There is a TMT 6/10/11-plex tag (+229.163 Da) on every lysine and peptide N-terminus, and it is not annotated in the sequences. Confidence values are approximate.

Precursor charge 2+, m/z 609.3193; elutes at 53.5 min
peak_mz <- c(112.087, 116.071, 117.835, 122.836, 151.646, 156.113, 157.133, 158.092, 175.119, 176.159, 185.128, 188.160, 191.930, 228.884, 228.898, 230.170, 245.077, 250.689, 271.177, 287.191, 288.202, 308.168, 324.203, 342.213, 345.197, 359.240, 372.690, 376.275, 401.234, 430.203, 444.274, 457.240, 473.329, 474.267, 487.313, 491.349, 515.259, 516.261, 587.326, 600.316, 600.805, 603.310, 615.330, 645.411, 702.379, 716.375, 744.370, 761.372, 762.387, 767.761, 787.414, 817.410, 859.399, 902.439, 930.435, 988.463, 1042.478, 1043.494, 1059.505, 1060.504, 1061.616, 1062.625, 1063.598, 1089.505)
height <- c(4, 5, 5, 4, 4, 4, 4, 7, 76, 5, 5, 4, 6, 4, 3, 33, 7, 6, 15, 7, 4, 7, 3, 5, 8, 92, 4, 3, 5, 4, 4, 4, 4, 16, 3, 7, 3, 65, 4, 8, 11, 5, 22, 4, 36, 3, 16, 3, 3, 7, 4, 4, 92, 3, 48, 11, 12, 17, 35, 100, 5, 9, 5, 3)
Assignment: GNDVEDAIR
Match confidence: secure
Alternatives: none found
Modified residues: only the fixed ones
Formula: C47[13C]4H85N14[15N]O19
Error: -0.8 ppm
Bonds covered: 8 of 8
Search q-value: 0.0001
Observed mass: 1216.624 Da
Residues the ladder does not order: none
Ion assignments:
112.087  imm R-NH3
157.133  internal AI-CO
158.092  y1-NH3+
175.119  y1+
185.128  internal AI
230.170  cleaved tag
245.077  internal ED
271.177  y2-NH3+
287.191  b1+
288.202  y2+
342.213  y3-NH3+
359.240  y3+
401.234  b2+
457.240  y4-NH3+
474.267  y4+
516.261  b3+
600.316  precursor-H2O++
600.805  precursor-NH3++
603.310  y5+
615.330  b4+
702.379  y6+
716.375  a5+
744.370  b5+
817.410  y7+
859.399  b6+
902.439  a7+
930.435  b7+

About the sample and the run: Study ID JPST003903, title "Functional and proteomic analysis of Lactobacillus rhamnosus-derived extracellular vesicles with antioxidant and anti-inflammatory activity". The biological material was derived from Lacticaseibacillus rhamnosus. The study compares the proteomes of naturally secreted extracellular vesicles (EVs) and artificially generated cell-derived vesicles (CDVs) from a water kefir isolate of Lactobacillus rhamnosus. The vesicle types were also compared in antioxidant and anti-inflammatory cell assays. Six samples were TMT 6-plex labelled and pooled into one LC-MS/MS run. Experimental condition: strain: BS-Pro-8 (KCTC 15876BP); material: bacterial vesicles (extracellular vesicles and cell-derived vesicles, pooled); method: TMT 6-plex, nano-LC C18, Orbitrap Exploris 480; tmt channels: extracellular vesicles and cell-derived vesicles. Proteins were proteolysed with trypsin. MS2 fragmentation method: HCD.